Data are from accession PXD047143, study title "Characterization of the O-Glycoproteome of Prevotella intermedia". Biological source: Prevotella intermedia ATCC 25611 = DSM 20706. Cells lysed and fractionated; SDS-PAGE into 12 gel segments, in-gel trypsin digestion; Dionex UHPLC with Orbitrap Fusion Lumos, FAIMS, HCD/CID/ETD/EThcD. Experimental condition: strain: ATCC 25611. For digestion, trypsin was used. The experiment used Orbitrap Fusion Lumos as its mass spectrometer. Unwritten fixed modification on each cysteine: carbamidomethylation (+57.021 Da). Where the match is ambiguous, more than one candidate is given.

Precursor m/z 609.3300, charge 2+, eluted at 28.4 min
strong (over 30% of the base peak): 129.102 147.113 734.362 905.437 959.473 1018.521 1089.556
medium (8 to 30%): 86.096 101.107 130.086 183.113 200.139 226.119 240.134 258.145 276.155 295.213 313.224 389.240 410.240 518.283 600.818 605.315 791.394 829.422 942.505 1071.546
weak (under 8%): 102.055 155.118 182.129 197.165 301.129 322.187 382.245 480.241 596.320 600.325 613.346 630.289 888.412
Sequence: KAINWSELEK (prob. 0.99)
Mods: none; Elemental formula: C55H88N14O17; Share of listed intensity explained: 82%
Peak assignments: 86.096 imm. L/I | 101.107 a1 | 102.055 imm. E | 129.102 y1-H2O | 130.086 y1-NH3 | 147.113 y1 | 182.129 b2-H2O | 183.113 b2-NH3 | 200.139 b2 | 258.145 y2-H2O | 276.155 y2 | 295.213 b3-H2O | 301.129 int(NW) | 313.224 b3 | 389.240 y3 | 410.240 b4-NH3 | 518.283 y4 | 596.320 b5-NH3 | 600.325 parent-H2O²⁺ | 600.818 parent-NH3²⁺ | 605.315 y5 | 613.346 b5 | 791.394 y6 | 829.422 b7 | 888.412 y7-NH3 | 905.437 y7 | 942.505 b8 | 1018.521 y8 | 1071.546 b9 | 1089.556 y9